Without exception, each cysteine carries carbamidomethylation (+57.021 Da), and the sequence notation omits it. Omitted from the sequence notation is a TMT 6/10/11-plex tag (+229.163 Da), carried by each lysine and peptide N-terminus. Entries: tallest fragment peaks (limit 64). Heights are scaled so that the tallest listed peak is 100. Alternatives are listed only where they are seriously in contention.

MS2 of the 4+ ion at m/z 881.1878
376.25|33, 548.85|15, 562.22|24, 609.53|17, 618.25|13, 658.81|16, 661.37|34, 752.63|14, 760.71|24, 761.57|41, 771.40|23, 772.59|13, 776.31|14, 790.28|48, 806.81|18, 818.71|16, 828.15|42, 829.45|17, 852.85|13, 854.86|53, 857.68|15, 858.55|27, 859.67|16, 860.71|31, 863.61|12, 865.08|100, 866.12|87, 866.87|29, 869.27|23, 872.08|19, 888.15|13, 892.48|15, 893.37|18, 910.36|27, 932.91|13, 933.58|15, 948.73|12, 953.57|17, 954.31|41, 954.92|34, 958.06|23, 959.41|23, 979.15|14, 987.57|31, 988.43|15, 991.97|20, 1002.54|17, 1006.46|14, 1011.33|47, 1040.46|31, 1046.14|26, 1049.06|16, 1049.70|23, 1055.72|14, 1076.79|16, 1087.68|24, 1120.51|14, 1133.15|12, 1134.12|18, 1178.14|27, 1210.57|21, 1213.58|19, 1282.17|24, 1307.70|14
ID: VM[+15.9949]AAAQAAHADDFIQEMEHGIYTDVGEK, probable
Modified residues: oxidation on M2 | Formula: C147[13C]8H239N37[15N]2O50S2 | Calculated mass: 3520.7009 Da | Precursor mass error: +6.0 ppm | Matched intensity: 31% | Backbone bonds with an ion: 15 of 27 | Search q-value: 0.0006 | Residues whose order the peaks leave open: V1-A4, A5-A8, D12-I14, M17-H19, Y22-T23, G26-E27
What each peak is: b20+++ at 790.28 | b21+++ at 828.15 | y4 at 661.37 | y1 at 376.25 | y7 at 1040.46 | b25+++ at 987.57 | y18++ at 1178.14 | y3 at 562.22 | y20++ at 1282.17 | b16++ at 958.06 | b8 at 959.41 | y9 at 1210.57 | y19++ at 1213.58 | b15++ at 893.37 | b14++ at 829.45 | b9++ at 548.85 | y17++ at 1120.51 | y5 at 776.31 | y14++ at 932.91 | b4 at 618.25

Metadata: The material is from Homo sapiens. The digesting enzyme was trypsin. How were the spectra acquired? On Orbitrap Fusion, using CID. Low-resolution MS/MS; allow 0.5 m/z on fragment masses.